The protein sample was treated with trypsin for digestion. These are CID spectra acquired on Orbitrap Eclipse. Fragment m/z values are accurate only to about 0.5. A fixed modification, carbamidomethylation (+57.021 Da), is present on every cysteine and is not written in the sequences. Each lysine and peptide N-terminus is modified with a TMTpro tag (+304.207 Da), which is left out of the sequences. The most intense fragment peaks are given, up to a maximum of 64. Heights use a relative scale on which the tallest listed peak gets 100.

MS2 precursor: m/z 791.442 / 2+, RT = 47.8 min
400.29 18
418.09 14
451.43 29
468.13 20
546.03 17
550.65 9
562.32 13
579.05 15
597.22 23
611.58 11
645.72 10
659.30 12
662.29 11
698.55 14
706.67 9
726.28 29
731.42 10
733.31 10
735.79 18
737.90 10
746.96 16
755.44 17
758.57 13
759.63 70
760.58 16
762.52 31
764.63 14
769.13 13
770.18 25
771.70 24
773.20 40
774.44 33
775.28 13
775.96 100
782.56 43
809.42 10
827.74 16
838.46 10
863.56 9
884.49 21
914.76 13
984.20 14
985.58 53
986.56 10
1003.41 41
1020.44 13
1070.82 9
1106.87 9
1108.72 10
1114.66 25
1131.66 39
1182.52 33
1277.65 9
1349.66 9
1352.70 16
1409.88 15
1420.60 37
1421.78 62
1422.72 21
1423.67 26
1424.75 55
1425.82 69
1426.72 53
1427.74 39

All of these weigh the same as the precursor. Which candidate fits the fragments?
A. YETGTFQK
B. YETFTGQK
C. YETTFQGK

A (YETGTFQK).

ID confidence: 99%
Peaks accounted for: y6 at 985.58, parent-H2O++ at 782.56, b6 at 1003.41, b7 at 1131.66, y1 at 451.43, y3 at 726.28, y7 at 1114.66, b2 at 597.22, y5 at 884.49, b1 at 468.13, b4 at 755.44, b3 at 698.55, y2-NH3 at 562.32, y4-H2O at 809.42, y6 isotope at 986.56, b5-H2O at 838.46